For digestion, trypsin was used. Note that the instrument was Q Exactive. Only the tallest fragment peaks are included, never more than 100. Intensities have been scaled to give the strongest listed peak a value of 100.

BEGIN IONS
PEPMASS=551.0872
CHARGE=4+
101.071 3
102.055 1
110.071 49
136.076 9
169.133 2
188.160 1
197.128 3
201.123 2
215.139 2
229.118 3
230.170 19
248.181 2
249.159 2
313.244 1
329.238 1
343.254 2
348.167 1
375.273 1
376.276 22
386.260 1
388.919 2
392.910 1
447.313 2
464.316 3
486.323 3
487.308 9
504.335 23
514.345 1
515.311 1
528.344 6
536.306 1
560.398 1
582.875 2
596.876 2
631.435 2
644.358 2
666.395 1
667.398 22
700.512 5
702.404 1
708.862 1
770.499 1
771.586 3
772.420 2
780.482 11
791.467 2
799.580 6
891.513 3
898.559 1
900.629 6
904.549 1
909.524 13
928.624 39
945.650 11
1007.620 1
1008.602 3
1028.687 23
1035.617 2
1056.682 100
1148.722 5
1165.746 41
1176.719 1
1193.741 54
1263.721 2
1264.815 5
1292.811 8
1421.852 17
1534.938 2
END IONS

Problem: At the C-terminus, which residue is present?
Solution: That is lysine (K).

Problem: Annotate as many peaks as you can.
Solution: 376.28 y1 +K(tmt), 504.34 y2 +Q, 667.40 y3 +Y, 780.48 y4 +L, 909.52 y5 +E, 1008.60 y6 +V, 343.25 b1 +(tmt)-L, 700.51 b2 +K(tmt), 799.58 b3 +V, 928.62 b4 +E, 1056.68 b5 +Q, 1193.74 b6 +H, 1292.81 b7 +V, 1421.85 b8 +E, 1534.94 b9 +L, 486.32 y2-H2O, 487.31 y2-NH3, 891.51 y5-H2O, 1176.72 b6-NH3, 771.59 a3, 900.63 a4, 1028.69 a5, 1165.75 a6, 1264.82 a7, 201.12 internal VE-CO, 229.12 internal VE, 101.07 Q immonium, 102.06 E immonium, 110.07 H immonium, 136.08 Y immonium, 230.17 whole tag

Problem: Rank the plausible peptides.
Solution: (tmt)-LK(tmt)VEQHVELYQK(tmt) (prob. 0.99)